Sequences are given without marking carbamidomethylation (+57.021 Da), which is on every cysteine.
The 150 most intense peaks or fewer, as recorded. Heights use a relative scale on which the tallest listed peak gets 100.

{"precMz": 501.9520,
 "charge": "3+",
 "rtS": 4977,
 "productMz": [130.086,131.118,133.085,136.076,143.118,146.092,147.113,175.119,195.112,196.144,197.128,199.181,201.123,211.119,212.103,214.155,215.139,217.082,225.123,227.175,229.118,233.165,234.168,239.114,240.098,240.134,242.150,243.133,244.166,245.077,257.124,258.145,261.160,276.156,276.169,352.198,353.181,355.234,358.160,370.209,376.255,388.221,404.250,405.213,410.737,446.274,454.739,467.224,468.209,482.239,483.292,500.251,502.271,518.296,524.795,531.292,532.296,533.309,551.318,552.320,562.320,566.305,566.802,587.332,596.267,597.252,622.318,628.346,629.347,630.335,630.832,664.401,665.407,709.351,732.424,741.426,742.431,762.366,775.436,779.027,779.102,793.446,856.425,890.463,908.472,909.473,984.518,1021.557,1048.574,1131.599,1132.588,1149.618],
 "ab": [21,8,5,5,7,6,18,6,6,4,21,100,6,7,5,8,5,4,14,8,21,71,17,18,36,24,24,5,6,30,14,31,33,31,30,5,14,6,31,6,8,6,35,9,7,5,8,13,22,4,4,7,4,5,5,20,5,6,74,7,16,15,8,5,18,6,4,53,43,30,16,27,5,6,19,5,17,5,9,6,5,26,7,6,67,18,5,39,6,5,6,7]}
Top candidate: LLQQIDEIFKEK
Posterior probability: 0.99
Formula: C69H114N16O21
Monoisotopic mass: 1502.8344 Da
Mass error: -0.2 ppm
Bonds covered: 10 of 11
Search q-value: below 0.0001
Source protein: [fructose-bisphosphate aldolase]-lysine N-methyltransferase (KK1_041335, A0A151R4K2)
Position in protein: 445-456
Taxon: Cajanus cajan
Precursor neutral mass: 1502.834 Da
Residues the ladder does not order: none
Assigned peaks: y1-NH3 at 130.086, y1 at 147.113, a2 at 199.181, internal ID-CO at 201.123, internal LQ-CO at 214.155, internal EI-CO at 215.139, internal DE-CO at 217.082, internal EI-H2O at 225.123, b2 at 227.175, internal ID at 229.118, internal IF-CO at 233.165, internal IF-CO isotope at 234.168, internal LQ at 242.150, internal EI at 243.133, internal DE at 245.077, internal QQ at 257.124, y2-H2O at 258.145, internal IF at 261.160, y2 at 276.156, internal FK at 276.169, b3 at 355.234, internal IDE at 358.160, internal LQQ at 370.209, y6-H2O 2+ at 388.221, y3 at 404.250, internal FKE at 405.213, y7 2+ at 454.739, b4 at 483.292, internal EIFK at 518.296, y4-H2O at 533.309, y4 at 551.318, y4 isotope at 552.320, y9-H2O 2+ at 566.305, y9-H2O 2+ isotope at 566.802, y10-H2O 2+ at 630.335, y10-H2O 2+ isotope at 630.832, y5 at 664.401, y5 isotope at 665.407, y6-H2O at 775.436, y6 at 793.446, y7-H2O at 890.463, y7 at 908.472, y7 isotope at 909.473, y8 at 1021.557, y9-H2O at 1131.599, y9-NH3 at 1132.588, y9 at 1149.618

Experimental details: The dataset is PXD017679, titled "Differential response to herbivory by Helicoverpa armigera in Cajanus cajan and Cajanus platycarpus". The sample was obtained from Cajanus cajan. enzyme=trypsin. The instrument used was Q Exactive HF.